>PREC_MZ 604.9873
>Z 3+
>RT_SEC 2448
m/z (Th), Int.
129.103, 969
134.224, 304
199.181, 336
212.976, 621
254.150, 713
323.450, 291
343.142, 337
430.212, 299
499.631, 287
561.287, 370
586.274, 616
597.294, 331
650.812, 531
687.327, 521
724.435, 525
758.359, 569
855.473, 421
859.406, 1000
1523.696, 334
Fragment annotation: 129.103 is y1-H2O | 254.150 is b3-H2O | 343.142 is int. PNM | 430.212 is y8²⁺ | 650.812 is y12²⁺ | 687.327 is y6 | 724.435 is b7 | 758.359 is y7 | 855.473 is b8 | 859.406 is y8
First choice: GTLLKPNMVTAGHAC[Propionamide]TK
Probability: 90%
Modified residues: propionamide on C15
Molecular formula: C77H133N23O23S2
Explained intensity: 63%
Cleavages seen: 6 of 16
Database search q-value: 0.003
Protein match: Fructose-bisphosphate aldolase B (ALDOB, Q3T0S5)
Location: 226-242
Observed mass: 1811.940 Da
Specificity: one end was not made by the enzyme

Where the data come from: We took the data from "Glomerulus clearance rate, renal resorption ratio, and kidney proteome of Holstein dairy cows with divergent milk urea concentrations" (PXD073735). The sample originates from Bos taurus. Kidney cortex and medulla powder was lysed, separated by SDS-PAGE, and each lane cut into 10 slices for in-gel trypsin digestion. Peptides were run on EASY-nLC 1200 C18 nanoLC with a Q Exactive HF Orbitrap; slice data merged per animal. Conditions of this sample: strain: German Holstein; material: kidney cortex and medulla; medium: total mixed ration, 15% crude protein. Digestion of the proteins employed trypsin. The spectra were recorded on Q Exactive HF.